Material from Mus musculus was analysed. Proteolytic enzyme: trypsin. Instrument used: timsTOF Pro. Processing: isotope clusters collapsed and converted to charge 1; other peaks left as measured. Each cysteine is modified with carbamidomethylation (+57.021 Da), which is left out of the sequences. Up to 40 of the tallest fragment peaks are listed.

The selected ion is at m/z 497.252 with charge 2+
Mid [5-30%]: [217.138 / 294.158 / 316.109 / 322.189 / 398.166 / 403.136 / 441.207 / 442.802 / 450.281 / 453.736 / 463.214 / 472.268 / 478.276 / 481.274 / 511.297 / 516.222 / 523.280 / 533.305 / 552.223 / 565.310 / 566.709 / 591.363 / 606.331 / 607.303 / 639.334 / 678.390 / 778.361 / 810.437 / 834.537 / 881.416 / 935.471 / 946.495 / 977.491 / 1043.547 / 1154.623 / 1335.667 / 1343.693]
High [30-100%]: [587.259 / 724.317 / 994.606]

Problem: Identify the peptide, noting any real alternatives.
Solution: LGVHALSCH
Estimated confidence: confident, 99%

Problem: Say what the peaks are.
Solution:
294.158  internal GVH
316.109  y2
322.189  internal HAL
403.136  y3
450.281  a5
478.276  b5
516.222  y4
587.259  y5
591.363  b6
678.390  b7
724.317  y6

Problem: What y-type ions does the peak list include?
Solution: y2, y3, y4, y5 and y6.

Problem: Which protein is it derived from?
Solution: L-lactate dehydrogenase A chain (Ldha, P06151), residues 178 to 186.

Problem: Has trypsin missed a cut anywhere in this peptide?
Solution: Zero missed sites.

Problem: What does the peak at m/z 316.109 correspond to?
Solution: The peak at m/z 316.109 is y2: the last 2 residues (CH), charge 1+.